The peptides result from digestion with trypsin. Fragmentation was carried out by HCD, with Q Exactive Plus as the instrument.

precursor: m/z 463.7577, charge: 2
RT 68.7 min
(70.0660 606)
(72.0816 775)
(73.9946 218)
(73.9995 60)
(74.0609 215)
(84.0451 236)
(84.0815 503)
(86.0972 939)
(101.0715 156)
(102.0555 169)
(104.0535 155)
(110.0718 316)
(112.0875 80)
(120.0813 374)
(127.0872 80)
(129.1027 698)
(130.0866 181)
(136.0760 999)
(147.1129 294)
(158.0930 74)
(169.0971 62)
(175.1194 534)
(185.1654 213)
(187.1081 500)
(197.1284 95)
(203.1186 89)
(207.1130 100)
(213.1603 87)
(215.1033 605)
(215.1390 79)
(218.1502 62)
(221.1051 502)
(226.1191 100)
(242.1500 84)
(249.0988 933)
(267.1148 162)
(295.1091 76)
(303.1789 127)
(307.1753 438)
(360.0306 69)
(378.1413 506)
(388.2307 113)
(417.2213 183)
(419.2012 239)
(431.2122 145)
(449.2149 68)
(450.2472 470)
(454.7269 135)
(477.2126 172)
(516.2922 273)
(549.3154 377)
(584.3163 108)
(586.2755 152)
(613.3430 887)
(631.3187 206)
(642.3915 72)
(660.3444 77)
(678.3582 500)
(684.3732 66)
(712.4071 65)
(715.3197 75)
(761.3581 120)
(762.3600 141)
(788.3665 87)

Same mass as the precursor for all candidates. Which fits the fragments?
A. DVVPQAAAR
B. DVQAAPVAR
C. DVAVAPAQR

(A)
Matches among the b and y ions: 7 for A, 3 for B and 4 for C.

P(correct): 99%
Identified fragments: 70.07 = imm. P; 72.08 = imm. V; 84.05 = imm. Q-NH3; 101.07 = imm. Q; 112.09 = imm. R-NH3; 158.09 = y1-NH3; 175.12 = y1; 187.11 = a2; 215.10 = b2; 307.18 = y6++; 388.23 = y4; 516.29 = y5; 613.34 = y6; 712.41 = y7